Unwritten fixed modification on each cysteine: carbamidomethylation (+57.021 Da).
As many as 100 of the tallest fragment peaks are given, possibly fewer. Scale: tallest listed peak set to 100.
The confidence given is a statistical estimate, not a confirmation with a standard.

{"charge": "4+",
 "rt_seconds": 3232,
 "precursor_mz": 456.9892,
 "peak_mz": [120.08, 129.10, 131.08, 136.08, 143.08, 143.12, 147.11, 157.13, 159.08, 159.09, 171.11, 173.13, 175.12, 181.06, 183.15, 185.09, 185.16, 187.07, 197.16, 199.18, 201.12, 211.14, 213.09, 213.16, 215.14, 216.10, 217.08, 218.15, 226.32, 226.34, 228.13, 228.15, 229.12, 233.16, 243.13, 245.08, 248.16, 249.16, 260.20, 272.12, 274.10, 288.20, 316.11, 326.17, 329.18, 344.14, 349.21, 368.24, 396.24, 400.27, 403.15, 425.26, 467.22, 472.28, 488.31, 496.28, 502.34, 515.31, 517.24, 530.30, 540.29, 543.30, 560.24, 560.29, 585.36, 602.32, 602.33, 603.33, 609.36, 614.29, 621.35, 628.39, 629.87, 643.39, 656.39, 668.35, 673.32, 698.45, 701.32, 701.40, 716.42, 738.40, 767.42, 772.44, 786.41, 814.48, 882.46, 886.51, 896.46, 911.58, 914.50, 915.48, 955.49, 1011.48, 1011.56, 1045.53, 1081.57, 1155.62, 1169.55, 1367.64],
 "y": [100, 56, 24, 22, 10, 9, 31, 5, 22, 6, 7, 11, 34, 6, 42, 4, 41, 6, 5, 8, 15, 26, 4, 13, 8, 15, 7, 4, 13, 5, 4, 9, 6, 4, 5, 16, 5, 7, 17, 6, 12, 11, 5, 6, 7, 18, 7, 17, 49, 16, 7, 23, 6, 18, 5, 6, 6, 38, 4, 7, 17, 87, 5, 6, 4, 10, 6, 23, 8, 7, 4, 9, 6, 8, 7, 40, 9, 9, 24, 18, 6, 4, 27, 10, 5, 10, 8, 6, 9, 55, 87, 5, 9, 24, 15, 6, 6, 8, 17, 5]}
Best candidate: RAPAFLSADEVQDHLR
Confidence: 99%
Runners-up: none
Calculated mass: 1823.9278 Da
Error: -0.1 ppm
Matched intensity: 36%
From protein: Ketimine reductase mu-crystallin (Crym, Q9QYU4)
Protein positions: 3-18
Identified fragments: 120.08: F immonium; 175.12: y1; 228.15: b2; 274.10: int(SAD); 288.20: y2; 316.11: int(ADE); 344.14: int(DEV); 368.24: a4; 396.24: b4; 403.15: int(SADE); 425.26: y3; 515.31: a5; 540.29: y4; 543.30: b5; 628.39: a6; 656.39: b6; 668.35: y5; 767.42: y6; 896.46: y7; 1011.48: y8; 1169.55: y10
Probably mixed in: SQLIPDLK [z=2] - 147.11: y1; 216.10: b2; 260.20: y2; 329.18: b3; 472.28: y4; 585.36: y5; 698.45: y6

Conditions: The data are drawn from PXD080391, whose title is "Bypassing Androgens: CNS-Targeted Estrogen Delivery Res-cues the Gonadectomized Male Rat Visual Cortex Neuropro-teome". Species sampled: Rattus norvegicus. Proteolysis was carried out with trypsin. Acquired on Orbitrap Exploris 480.